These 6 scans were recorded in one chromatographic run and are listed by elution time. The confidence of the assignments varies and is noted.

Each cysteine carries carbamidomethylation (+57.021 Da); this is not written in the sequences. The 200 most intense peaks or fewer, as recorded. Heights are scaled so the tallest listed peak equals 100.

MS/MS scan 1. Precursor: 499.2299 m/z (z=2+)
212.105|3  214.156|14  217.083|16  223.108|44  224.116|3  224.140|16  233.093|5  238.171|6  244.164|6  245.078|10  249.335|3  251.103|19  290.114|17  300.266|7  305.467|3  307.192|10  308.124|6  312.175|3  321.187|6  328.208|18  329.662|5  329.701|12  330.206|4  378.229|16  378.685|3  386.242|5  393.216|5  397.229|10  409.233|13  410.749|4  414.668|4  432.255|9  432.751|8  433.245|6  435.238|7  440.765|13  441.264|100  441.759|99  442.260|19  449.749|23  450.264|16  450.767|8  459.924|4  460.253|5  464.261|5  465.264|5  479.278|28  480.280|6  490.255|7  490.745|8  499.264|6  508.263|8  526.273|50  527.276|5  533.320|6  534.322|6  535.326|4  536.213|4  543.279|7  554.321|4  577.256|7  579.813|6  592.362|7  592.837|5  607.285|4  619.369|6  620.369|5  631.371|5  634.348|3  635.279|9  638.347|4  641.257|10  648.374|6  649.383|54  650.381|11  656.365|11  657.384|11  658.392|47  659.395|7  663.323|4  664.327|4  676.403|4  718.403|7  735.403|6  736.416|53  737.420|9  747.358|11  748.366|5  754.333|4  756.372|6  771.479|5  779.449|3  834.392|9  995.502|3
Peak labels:
- 649.38: y7-H3PO4
- 736.42: y8-H3PO4
- 223.11: a2
- 479.28: y5-H3PO4
- 251.10: b2
- 290.11: b3-H2O
- 378.23: y4-H3PO4
- 747.36: y7
- 650.38: y7-H3PO4 13C
- 307.19: y3-H3PO4
- 737.42: y8-H3PO4 13C
- 834.39: y8
- 577.26: y5
- 592.36: y6-H3PO4
- 480.28: y5-H3PO4 13C
- 308.12: b3
- 238.17: y2
- 233.09: b2-H2O
- 748.37: y7 13C
Best candidate: YSGLTAS(ph)SK(+4)
Match confidence: 85%
Could also be: YSGLTASS(ph)K(+4) - 5%; YSGLT(ph)ASSK(+4) - 5%

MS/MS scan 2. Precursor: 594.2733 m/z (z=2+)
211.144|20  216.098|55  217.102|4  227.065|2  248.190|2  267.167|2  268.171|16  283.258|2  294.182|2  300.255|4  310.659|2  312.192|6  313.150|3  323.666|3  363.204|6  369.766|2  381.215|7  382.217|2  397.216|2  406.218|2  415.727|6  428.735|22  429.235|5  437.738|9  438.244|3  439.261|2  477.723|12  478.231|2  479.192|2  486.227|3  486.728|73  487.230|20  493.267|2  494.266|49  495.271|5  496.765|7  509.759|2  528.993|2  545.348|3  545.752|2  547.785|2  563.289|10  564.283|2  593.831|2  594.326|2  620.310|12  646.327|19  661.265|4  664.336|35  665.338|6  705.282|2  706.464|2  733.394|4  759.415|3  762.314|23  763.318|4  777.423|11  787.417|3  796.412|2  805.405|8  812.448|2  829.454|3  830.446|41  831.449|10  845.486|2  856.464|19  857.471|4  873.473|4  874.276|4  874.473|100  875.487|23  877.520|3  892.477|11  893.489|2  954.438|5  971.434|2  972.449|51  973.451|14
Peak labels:
- 874.47: y8-H3PO4
- 486.73: y8^2
- 216.10: b2
- 972.45: y8
- 494.27: y4
- 664.34: y6-H3PO4
- 762.31: y6
- 211.14: internal PL
- 487.23: y8^2 13C
- 268.17: y2
- 973.45: y8 13C
- 477.72: y8-H2O^2
- 777.42: y7-H3PO4
- 563.29: y5-H3PO4
- 437.74: y8-H3PO4^2
- 312.19: internal PLT
- 665.34: y6-H3PO4 13C
- 954.44: y8-H2O
- 495.27: y4 13C
- 661.27: y5
- 217.10: b2 13C
- 763.32: y6 13C
- 313.15: b3
- 438.24: y8-H3PO4^2 13C
- 705.28: internal PLTS(ph)PE
- 397.22: y3
- 479.19: internal PLTS(ph)
- 294.18: internal PLT-H2O
Best candidate: SQPLTS(ph)PESR(+6)
Match confidence: 99%

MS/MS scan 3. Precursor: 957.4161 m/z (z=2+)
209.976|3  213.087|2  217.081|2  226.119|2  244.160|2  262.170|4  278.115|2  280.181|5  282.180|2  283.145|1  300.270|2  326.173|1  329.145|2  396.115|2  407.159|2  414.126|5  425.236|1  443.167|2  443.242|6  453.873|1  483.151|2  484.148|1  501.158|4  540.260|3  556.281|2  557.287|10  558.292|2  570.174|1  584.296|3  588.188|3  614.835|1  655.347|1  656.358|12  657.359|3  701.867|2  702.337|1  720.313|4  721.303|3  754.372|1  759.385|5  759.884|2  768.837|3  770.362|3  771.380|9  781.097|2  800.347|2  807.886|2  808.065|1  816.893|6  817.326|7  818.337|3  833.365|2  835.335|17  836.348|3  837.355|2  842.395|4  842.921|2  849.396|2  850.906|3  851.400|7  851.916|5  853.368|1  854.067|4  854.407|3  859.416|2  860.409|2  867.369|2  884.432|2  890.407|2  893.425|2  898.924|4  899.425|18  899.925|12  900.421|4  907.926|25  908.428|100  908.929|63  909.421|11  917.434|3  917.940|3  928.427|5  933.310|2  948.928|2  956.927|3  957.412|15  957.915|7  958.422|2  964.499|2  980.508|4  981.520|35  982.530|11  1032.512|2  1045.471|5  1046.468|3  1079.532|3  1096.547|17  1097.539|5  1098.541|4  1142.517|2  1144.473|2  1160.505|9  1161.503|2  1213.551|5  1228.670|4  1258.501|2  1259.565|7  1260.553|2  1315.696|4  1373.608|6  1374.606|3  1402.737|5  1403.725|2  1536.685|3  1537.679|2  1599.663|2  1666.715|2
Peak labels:
- 908.43: prec-H3PO4^2
- 908.93: prec-H3PO4^2 13C
- 981.52: y8
- 835.34: b9-H3PO4
- 1096.55: y9
- 957.41: prec^2
- 656.36: y5
- 982.53: y8 13C
- 557.29: y4
- 771.38: y6
- 1160.51: b12-H3PO4
- 851.40: y15-H3PO4^2
- 957.92: prec^2 13C
- 1259.57: b13-H3PO4
- 816.89: y14^2
- 1373.61: b14-H3PO4
- 443.24: y3
- 1045.47: b11-H3PO4
- 1402.74: y12
- 280.18: y2
- 759.39: y13^2
- 414.13: b5-H3PO4
- 1228.67: y10
- 720.31: b8-H3PO4
- 262.17: y2-H2O
- 501.16: b6-H3PO4
- 1315.70: y11
- 1374.61: b14-H3PO4 13C
- 768.84: b15-H3PO4^2
- 657.36: y5 13C
- 540.26: y4-NH3
- 1046.47: b11-H3PO4 13C
- 588.19: b7-H3PO4
- 1536.69: b15-H3PO4
- 1079.53: y9-NH3
- 701.87: y12^2
- 933.31: b9
- 958.42: prec^2 13C2
- 833.37: b16-H3PO4^2
- 759.88: y13^2 13C
- 1258.50: b12
- 1537.68: b15-H3PO4 13C
- 807.89: y14-H2O^2
- 213.09: internal DP
- 1161.50: b12-H3PO4 13C
- 558.29: y4 13C
- 407.16: internal NYE
- 278.12: internal NY
- 964.50: y8-NH3
- 329.15: internal DVN
- 326.17: internal DPI
- 614.84: y10^2
- 425.24: y3-H2O
Best candidate: GGS(ph)DDSSK(+4)DPIDVNYEK(+4)
Match confidence: 99%

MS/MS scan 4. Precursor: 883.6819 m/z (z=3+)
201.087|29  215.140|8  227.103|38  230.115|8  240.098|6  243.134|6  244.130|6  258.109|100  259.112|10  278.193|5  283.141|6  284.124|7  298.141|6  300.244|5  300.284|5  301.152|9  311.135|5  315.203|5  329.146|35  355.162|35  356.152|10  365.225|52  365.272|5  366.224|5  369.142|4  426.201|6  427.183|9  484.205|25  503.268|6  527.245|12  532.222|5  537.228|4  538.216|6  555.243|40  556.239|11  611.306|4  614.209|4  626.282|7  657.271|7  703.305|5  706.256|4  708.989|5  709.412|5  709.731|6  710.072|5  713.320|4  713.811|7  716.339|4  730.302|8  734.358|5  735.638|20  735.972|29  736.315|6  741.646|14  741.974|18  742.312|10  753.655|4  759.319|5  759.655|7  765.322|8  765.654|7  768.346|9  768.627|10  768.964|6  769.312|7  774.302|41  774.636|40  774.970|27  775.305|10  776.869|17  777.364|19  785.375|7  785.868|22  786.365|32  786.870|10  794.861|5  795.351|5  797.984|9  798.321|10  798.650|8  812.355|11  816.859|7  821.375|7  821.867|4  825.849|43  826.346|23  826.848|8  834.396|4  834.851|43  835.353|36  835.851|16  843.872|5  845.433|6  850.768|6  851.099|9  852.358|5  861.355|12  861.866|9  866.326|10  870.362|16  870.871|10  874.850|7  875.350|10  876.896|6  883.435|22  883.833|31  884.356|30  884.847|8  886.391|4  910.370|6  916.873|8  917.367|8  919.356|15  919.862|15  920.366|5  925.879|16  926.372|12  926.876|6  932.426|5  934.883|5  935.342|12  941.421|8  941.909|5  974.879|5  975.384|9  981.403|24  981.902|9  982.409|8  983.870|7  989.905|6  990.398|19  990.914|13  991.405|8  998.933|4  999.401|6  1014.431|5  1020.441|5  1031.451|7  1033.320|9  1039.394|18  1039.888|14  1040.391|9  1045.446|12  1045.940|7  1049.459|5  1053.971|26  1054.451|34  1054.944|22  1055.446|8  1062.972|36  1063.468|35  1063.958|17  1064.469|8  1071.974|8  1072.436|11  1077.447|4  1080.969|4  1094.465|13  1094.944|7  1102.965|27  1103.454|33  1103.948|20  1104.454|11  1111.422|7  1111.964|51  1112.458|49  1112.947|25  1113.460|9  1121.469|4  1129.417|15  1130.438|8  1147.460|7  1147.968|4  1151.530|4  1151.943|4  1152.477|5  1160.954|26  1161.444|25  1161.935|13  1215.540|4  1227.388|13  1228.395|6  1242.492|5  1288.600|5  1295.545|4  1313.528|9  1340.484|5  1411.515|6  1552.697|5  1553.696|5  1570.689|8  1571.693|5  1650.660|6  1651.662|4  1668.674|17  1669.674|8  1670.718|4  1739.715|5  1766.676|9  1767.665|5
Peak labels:
- 258.11: b3
- 365.23: y3
- 1111.96: y20-H3PO4^2
- 1112.46: y20-H3PO4^2 13C
- 834.85: y15-H3PO4^2
- 555.24: b6
- 835.35: y15-H3PO4^2 13C
- 355.16: internal PEQ
- 329.15: b4
- 1160.95: y20^2
- 484.21: internal PEQE
- 1039.39: y18-NH3^2
- 1668.67: y15-H3PO4
- 870.36: y16-H3PO4^2
- 835.85: y15-H3PO4^2 13C2
- 919.36: y16^2
- 1129.42: y10-H3PO4
- 919.86: y16^2 13C
- 1039.89: y18-NH3^2 13C
- 1227.39: y10
- 935.34: y8-H3PO4
- 527.25: a6
- 812.36: b8
- 870.87: y16-H3PO4^2 13C
- 866.33: y7
- 798.32: y21^3 13C
- 259.11: b3 13C
- 1313.53: y12-H3PO4
- 797.98: y21^3
- 975.38: y17-H2O^2 13C
- 301.15: a4
- 1033.32: y8
- 427.18: internal EAPE
- 1040.39: y18-NH3^2 13C2
- 1766.68: y15
- 768.35: y7-H3PO4
- 230.12: a3
- 798.65: y21^3 13C2
- 1669.67: y15-H3PO4 13C
- 657.27: y12-H3PO4^2
- 1147.46: y21-H3PO4^2
- 983.87: y17^2
- 1411.52: y12
- 1228.40: y10 13C
- 240.10: b3-H2O
- 426.20: b5
- 298.14: internal EAP
- 1242.49: y11-H3PO4
- 934.88: y17-H3PO4^2
- 920.37: y16^2 13C2
- 1767.67: y15 13C
- 1340.48: y11
- 974.88: y17-H2O^2
- 532.22: y4
- 311.14: b4-H2O
- 1739.72: y16-H3PO4
- 614.21: y10^2
- 1147.97: y21-H3PO4^2 13C
- 998.93: y18-H3PO4^2
- 706.26: y12^2
- 537.23: b6-H2O
- 1151.94: y20-H2O^2
Best candidate: GAEAPEQEAPEEALGHS(ph)SCSS(ph)PSR(+6)
Match confidence: 70%
Could also be: GAEAPEQEAPEEALGHS(ph)SCS(ph)SPSR(+6) - 20%; GAEAPEQEAPEEALGHS(ph)S(ph)CSSPSR(+6) - 10%

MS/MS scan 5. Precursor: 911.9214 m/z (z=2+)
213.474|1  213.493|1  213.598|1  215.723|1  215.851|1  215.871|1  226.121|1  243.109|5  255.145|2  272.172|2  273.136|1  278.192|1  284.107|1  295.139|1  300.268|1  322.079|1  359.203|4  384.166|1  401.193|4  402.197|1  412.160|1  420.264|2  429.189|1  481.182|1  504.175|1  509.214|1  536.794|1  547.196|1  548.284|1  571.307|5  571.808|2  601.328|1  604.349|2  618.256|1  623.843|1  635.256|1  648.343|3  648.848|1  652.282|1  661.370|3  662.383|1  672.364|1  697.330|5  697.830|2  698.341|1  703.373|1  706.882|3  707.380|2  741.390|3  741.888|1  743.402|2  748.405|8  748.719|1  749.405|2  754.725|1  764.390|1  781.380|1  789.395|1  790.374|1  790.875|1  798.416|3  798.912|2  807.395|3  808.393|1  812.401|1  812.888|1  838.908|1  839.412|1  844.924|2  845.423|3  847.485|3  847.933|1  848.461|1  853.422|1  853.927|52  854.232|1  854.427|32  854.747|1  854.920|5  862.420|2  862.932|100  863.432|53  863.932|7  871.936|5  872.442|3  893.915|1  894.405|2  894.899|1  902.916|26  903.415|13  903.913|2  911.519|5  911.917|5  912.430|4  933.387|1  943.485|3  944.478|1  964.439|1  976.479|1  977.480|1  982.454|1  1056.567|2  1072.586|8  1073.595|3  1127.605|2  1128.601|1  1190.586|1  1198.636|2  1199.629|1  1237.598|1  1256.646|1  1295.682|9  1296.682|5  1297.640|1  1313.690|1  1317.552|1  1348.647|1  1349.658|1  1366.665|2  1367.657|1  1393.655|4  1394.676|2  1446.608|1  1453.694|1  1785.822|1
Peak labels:
- 862.93: prec-H3PO4^2
- 863.43: prec-H3PO4^2 13C
- 902.92: prec-H2O^2
- 903.42: prec-H2O^2 13C
- 863.93: prec-H3PO4^2 13C2
- 911.92: prec^2
- 359.20: y3
- 706.88: y13^2
- 798.42: y15-H3PO4^2
- 741.39: y14-H3PO4^2
- 943.49: y9
- 1366.67: b13-H3PO4
- 743.40: y7
- 272.17: y2
- 903.91: prec-H2O^2 13C2
- 798.91: y15-H3PO4^2 13C
- 1056.57: y10
- 1127.61: y11
- 255.15: y2-NH3
- 707.38: y13^2 13C
- 790.37: y14^2
- 1256.65: y12
- 790.88: y14^2 13C
- 781.38: y14-H2O^2
- 1128.60: y11 13C
- 982.45: b9-H3PO4
- 853.42: b8-H3PO4
- 1446.61: b13-H2O
- 672.36: y6
- 933.39: b8-H2O
- 741.89: y14-H3PO4^2 13C
- 1453.69: b14-H3PO4
- 601.33: y5
- 1367.66: b13-H3PO4 13C
Best candidate: ENS(ph)REALAEAALESPR
Match confidence: 99%

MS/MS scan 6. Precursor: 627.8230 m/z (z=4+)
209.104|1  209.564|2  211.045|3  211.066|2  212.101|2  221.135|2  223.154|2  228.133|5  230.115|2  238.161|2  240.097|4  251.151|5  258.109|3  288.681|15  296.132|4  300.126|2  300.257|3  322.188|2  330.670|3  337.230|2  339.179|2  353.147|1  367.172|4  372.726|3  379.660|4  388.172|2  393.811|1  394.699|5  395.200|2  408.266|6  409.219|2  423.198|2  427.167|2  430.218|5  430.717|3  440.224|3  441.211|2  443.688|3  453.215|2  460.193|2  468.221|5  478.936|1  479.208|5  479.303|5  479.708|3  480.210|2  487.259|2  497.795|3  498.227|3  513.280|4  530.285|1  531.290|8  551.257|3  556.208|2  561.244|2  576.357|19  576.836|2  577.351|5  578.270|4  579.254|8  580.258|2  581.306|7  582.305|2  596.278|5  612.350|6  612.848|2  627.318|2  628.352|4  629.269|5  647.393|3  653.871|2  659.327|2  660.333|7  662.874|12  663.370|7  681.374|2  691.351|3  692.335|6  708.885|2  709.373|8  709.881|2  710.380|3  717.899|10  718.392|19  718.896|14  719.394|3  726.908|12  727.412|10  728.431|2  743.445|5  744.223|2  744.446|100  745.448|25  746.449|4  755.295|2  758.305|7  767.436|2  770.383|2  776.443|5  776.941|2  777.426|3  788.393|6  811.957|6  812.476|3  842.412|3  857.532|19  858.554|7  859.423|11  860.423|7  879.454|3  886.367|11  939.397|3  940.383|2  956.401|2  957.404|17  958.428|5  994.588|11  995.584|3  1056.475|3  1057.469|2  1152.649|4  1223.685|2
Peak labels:
- 744.45: y8
- 745.45: y8 13C
- 718.39: y15-NH3^2
- 857.53: y9
- 576.36: y6
- 957.40: b8
- 288.68: y6^2
- 718.90: y15-NH3^2 13C
- 726.91: y15^2
- 662.87: y14^2
- 859.42: b8-H3PO4
- 886.37: b7
- 994.59: y10
- 717.90: y15-H2O^2
- 727.41: y15^2 13C
- 531.29: b5-H3PO4
- 860.42: b8-H3PO4 13C
- 660.33: b6-H3PO4
- 663.37: y14^2 13C
- 758.31: b6
- 612.35: y13^2
- 408.27: y4
- 811.96: y17^2
- 788.39: b7-H3PO4
- 430.22: b8-H3PO4^2
- 479.30: y5
- 251.15: internal HL
- 394.70: b7-H3PO4^2
- 776.44: y16^2
- 479.21: b8^2
- 228.13: internal VQ
- 379.66: b6^2
- 746.45: y8 13C2
- 1152.65: y12
- 367.17: internal ASAH
- 240.10: internal EQ-H2O
- 647.39: y7
- 443.69: b7^2
- 995.58: y10 13C
- 1056.48: b9
- 372.73: y8^2
- 497.80: y10^2
- 330.67: b6-H3PO4^2
- 719.39: y15-NH3^2 13C2
- 939.40: b8-H2O
- 258.11: internal EQ
- 430.72: b8-H3PO4^2 13C
- 551.26: b15^3
- 479.71: b8^2 13C
- 498.23: b4
- 576.84: y12^2
- 1057.47: b9 13C
- 1223.69: y13
- 480.21: b8^2 13C2
- 409.22: internal SAHL
- 395.20: b7-H3PO4^2 13C
- 767.44: y16-H2O^2
- 238.16: y2
- 223.15: internal HL-CO
- 776.94: y16^2 13C
- 612.85: y13^2 13C
- 322.19: internal AHL
- 300.13: b2
- 940.38: b8-NH3
- 230.12: internal QT
- 221.14: y2-NH3
- 337.23: y3
- 212.10: internal QT-H2O
- 653.87: y14-H2O^2
- 209.10: internal AH
Best candidate: K(+4)S(ph)PTMEQAVQTASAHLPAPAAVGR(+6)
Match confidence: 95%

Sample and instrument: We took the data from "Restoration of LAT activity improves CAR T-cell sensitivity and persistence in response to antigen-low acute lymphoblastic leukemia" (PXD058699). The material is from Homo sapiens. Conditions of this sample: strain: Jurkat (CD22BBz CAR clone) co-incubated with NALM6; material: cells; time: 15 min co-incubation; extract: phosphopeptides (TiO2 and Fe-NTA enrichment); fraction: high pH fraction 5. Digestion protease: trypsin. Instrument used: Q Exactive HF-X. Fragmentation used: HCD.